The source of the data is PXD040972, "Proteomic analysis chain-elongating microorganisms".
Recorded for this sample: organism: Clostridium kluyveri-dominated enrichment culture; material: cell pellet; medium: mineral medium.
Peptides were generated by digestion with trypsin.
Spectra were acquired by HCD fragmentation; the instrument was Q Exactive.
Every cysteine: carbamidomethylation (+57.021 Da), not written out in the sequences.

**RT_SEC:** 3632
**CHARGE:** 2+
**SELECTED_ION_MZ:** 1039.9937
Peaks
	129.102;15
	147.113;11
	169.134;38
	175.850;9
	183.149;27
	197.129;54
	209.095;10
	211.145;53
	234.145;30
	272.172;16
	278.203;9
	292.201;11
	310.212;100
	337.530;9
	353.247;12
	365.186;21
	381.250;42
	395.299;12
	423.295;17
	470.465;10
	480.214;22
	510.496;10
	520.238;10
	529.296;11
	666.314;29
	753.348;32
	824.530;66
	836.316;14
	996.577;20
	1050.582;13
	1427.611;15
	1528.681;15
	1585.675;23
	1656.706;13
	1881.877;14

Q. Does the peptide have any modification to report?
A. The answer is no.

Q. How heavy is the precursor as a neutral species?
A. Result 2077.973 Da; calc: (m/z − 1.00728) × 2.

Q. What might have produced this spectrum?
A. IPVIAGTGNNCTQSSVDMSK [99%]

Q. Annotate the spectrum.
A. [(129.102, "y1-H2O"), (147.113, "y1"), (169.134, "int. PV-CO"), (183.149, "a2"), (197.129, "int. PV"), (211.145, "b2"), (234.145, "y2"), (292.201, "b3-H2O"), (310.212, "b3"), (365.186, "y3"), (381.250, "int. PVIA"), (423.295, "b4"), (480.214, "y4"), (666.314, "y6"), (753.348, "y7"), (1427.611, "y13"), (1585.675, "y15"), (1656.706, "y16")]

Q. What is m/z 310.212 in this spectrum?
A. Peak m/z 310.212 -> b3: the first 3 residues (IPV), charge 1+.

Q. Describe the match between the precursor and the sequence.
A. Error -2.1 ppm vs. calculated m/z 1039.9959.